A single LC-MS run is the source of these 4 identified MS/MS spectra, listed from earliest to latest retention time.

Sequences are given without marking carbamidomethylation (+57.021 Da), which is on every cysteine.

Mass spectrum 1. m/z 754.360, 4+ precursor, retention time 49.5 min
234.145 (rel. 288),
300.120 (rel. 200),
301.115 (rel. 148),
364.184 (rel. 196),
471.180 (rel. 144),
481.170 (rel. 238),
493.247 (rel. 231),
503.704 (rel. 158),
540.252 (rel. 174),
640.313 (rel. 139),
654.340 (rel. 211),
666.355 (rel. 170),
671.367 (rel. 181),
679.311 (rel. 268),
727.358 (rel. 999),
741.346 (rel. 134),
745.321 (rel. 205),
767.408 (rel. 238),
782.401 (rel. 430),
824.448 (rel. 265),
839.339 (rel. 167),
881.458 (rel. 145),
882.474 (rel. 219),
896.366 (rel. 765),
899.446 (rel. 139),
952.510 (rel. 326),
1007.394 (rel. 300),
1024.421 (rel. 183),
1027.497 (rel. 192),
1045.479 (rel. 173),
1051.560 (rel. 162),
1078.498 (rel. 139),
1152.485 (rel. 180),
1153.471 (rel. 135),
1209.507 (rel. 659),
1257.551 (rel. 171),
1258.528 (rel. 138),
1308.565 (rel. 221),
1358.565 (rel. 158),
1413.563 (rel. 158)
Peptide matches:
  DPADDLKAVGGKPAGWQVGGAQGCGECVSK [very likely, 90%]
PTMs: only the fixed ones
Bonds covered: 10 of 29
Protein match: IgGFc-binding protein (FCGBP, Q9Y6R7)
Order not shown by the fragments: D1-V9, G10-Q17, G20-A21, G25-E26, C27-V28, S29-K30
Assigned peaks:
mz,ion
234.145,y2
493.247,y4
503.704,y9-H2O++
679.311,y6
839.339,y7
896.366,y8
1007.394,y9-NH3
1024.421,y9
1045.479,y21++
1152.485,y11
1209.507,y12
1308.565,y13

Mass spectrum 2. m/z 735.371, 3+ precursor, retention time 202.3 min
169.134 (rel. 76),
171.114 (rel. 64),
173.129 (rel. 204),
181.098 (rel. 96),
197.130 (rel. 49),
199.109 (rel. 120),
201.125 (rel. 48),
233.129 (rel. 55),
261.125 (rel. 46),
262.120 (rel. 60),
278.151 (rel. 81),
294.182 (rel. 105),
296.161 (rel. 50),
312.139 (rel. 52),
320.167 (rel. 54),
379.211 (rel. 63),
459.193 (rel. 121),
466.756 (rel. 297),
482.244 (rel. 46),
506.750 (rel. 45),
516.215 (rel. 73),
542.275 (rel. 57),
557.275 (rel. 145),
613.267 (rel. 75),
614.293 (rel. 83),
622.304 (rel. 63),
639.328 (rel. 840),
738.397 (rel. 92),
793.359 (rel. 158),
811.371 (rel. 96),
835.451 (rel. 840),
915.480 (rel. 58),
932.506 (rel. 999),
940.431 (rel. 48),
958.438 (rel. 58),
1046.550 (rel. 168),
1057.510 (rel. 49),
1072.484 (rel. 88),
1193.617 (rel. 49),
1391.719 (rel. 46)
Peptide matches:
  SLPTMEGPPTFNPPVPYFGR [near certain, 99%]
PTMs: none
Bonds covered: 10 of 19
Protein match: Galectin-4 (LGALS4, P56470)
Order not shown by the fragments: S1-L2, P3-P8, P9-T10, F18-R20
Assigned peaks:
mz,ion
169.134,int. PV-CO
171.114,int. PT-CO
173.129,a2
181.098,int. PT-H2O
197.130,int. PV
199.109,int. PT
201.125,b2
233.129,int. PY-CO
261.125,int. PY
262.120,int. FN
278.151,int. PPT-H2O
294.182,int. PPV
296.161,int. PPT
320.167,y5++
379.211,y3
459.193,int. PTME
466.756,y8++
516.215,int. PTMEG
542.275,y4
557.275,int. PPTFN
613.267,int. PTMEGP
622.304,y5-NH3
639.328,y5
738.397,y6
835.451,y7
915.480,y8-NH3
932.506,y8
1046.550,y9
1193.617,y10
1391.719,y12

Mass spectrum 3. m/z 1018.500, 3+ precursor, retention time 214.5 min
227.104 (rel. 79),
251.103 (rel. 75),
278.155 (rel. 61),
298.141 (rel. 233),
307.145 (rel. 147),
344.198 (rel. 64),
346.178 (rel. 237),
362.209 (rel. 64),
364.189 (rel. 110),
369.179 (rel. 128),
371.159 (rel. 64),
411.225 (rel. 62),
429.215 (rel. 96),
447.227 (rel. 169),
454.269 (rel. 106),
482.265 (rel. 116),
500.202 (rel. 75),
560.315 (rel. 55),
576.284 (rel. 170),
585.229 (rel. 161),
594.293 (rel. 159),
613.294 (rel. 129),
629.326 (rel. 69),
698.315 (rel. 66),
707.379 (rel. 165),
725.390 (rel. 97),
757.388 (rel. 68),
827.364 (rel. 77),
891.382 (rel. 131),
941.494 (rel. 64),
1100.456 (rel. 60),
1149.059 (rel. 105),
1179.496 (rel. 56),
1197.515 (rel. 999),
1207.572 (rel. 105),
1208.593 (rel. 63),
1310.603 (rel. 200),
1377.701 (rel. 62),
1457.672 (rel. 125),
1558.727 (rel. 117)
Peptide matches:
  [Acetyl]-KSDHSFFKISYLTFLPSADEIYDCK [very likely, 90%]
PTMs: acetylation on the N-terminus
Bonds covered: 10 of 24
Protein match: HLA class II histocompatibility antigen, DQ alpha 2 chain (HLA-DQA2, P01906)
Order not shown by the fragments: K1-F7, K8-L12, S17-D19, Y22-D23, C24-K25
Assigned peaks:
mz,ion
251.103,int. SY
307.145,y2
344.198,int. LTF-H2O
346.178,int. ISY-H2O
362.209,int. LTF
364.189,int. ISY
371.159,int. PSAD
500.202,int. PSADE
585.229,y4
698.315,y5
827.364,y6
891.382,b7
1100.456,y9
1179.496,y10-H2O
1197.515,y10
1310.603,y11
1457.672,y12
1558.727,y13

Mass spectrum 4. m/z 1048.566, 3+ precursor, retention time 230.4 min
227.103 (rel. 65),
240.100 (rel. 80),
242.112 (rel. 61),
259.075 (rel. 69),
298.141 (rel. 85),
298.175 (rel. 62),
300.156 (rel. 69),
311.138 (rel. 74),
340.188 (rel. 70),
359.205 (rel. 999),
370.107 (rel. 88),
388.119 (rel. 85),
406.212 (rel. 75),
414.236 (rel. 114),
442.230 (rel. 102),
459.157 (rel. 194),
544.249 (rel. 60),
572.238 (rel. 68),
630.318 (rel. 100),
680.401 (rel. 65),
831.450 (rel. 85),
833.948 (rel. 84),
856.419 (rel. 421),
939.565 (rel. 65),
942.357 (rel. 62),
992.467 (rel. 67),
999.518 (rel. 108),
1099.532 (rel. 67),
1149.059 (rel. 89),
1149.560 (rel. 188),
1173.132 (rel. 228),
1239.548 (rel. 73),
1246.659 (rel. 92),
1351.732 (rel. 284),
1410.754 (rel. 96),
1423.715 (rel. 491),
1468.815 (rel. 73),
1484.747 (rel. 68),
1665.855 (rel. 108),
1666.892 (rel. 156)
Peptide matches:
  SSGPLPIFPLEQLVNKPVEELPEGVDPSR [very likely, 90%]
PTMs: none
Bonds covered: 8 of 28
Protein match: Villin-1 (VIL1, P09327)
Order not shown by the fragments: S1-L5, P6-I7, P9-V14, N15-K16, P17-L21, P22-E23, G24-D26, P27-R29
Assigned peaks:
mz,ion
227.103,int. PE
242.112,int. SGP
311.138,b4-H2O
340.188,int. PLE
359.205,y3
414.236,a5
442.230,b5
630.318,y6
680.401,int. PLEQLV
856.419,y8
1173.132,y21++
1246.659,y22++
1351.732,y24++
1423.715,y13
1665.855,y15

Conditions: This sample is of Homo sapiens origin. Conditions of this sample: material: colon mucosa biopsy (sigmoid); clinical group: healthy control; method: nanoLC C18, Q Exactive Plus, positive DDA, label-free. Fragmentation | HCD.